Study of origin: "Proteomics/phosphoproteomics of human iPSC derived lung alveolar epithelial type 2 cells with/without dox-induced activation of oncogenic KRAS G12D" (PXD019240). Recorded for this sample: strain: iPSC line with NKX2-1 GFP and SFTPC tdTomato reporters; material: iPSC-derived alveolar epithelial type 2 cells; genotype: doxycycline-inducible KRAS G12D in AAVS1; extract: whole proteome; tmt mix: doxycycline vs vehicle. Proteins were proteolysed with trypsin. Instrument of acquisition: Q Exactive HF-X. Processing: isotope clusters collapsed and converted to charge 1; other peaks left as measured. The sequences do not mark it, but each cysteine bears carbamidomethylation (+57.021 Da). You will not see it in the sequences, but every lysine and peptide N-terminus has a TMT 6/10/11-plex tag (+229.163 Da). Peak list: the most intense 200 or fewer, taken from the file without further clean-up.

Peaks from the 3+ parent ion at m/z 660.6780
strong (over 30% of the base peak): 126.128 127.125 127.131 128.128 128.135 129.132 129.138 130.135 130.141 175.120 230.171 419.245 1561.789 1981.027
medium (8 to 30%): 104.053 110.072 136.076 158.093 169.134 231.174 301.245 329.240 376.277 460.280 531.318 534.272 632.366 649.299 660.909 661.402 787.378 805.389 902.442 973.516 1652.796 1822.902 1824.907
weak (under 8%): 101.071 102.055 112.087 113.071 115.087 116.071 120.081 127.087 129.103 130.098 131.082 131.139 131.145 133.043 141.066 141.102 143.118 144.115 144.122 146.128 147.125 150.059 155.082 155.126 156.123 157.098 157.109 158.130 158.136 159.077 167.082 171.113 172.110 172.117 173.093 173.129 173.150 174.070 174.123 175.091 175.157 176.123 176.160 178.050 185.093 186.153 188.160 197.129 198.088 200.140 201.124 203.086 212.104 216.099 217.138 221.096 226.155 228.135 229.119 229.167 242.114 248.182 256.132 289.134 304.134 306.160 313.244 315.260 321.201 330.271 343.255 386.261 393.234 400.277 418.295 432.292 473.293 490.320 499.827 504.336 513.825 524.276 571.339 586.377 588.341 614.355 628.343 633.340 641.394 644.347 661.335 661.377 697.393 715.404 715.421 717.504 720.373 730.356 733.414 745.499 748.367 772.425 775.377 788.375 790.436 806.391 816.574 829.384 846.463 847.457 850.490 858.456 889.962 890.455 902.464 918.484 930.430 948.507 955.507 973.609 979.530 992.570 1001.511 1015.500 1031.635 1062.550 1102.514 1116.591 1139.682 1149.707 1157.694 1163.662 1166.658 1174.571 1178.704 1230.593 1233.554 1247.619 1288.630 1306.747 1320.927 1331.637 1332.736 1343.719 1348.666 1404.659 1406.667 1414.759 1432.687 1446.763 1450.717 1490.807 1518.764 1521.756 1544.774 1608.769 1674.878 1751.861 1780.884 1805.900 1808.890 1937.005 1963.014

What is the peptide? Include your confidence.
VMATTGGTNLRDDIMR
P(correct): 99%

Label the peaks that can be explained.
175.120 y1
306.160 y2
419.245 y3
534.272 y4
649.299 y5
918.484 y7
1247.619 y11
1348.666 y12
329.240 b1
460.280 b2
531.318 b3
632.366 b4
733.414 b5
790.436 b6
847.457 b7
948.507 b8
1062.550 b9
1446.763 b12
1561.789 b13
1674.878 b14
1805.900 b15
157.109 y1-H2O
158.093 y1-NH3
289.134 y2-NH3
1015.500 y8-NH3
1230.593 y11-NH3
1331.637 y12-NH3
1432.687 y13-NH3
614.355 b4-H2O
715.404 b5-H2O
772.425 b6-H2O
1544.774 b13-NH3
301.245 a1
131.082 internal-TG-CO
141.066 internal-TG-H2O
155.082 internal-AT-H2O
159.077 internal-TG
173.093 internal-AT
175.091 internal-MA-CO
198.088 internal-TN-H2O
200.140 internal-NL-CO
201.124 internal-DI-CO
203.086 internal-MA
216.099 internal-TN
228.135 internal-NL
229.119 internal-DI
304.134 internal-MAT
104.053 imm(M)
112.087 imm(R-NH3)
230.171 intact tag
126.128 tag reporter
127.125 tag reporter
127.131 tag reporter
128.128 tag reporter
128.135 tag reporter
129.132 tag reporter
129.138 tag reporter
130.135 tag reporter
130.141 tag reporter
131.139 tag reporter
131.145 tag reporter
176.123 y1 13C
231.174 intact tag 13C

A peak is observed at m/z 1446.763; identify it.
m/z 1446.763: b12, the first 12 residues (VMATTGGTNLRD), charge 1+.

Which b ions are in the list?
b1, b2, b3, b4, b5, b6, b7, b8, b9, b12, b13, b14 and b15.

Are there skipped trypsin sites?
Uncut after R11; total 1.